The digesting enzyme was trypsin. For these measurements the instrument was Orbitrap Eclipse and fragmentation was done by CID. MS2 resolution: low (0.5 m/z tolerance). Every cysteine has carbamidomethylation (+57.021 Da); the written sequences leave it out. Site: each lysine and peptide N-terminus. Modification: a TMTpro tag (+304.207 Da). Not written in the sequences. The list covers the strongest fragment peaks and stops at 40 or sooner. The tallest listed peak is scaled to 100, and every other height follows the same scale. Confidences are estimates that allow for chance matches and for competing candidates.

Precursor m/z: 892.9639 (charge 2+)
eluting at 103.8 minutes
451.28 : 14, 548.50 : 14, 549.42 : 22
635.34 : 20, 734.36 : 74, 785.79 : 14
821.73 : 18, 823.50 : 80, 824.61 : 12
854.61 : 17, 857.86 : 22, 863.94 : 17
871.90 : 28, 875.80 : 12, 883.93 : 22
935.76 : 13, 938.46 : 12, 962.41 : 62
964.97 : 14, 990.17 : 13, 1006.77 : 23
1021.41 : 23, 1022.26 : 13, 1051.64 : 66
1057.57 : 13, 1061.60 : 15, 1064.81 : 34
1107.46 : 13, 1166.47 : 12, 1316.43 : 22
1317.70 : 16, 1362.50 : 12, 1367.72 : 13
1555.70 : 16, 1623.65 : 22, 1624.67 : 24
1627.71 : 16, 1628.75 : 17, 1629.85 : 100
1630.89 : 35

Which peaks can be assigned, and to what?
y7	823.50
y8	938.46
y9	1051.64
b4	734.36
b6	962.41
b7	1061.60
precursor-H2O++	883.93
y7 iso1	824.61

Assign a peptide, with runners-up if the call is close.
GQEDIDVMGLTFR
Reliability: 99%
Other candidates: none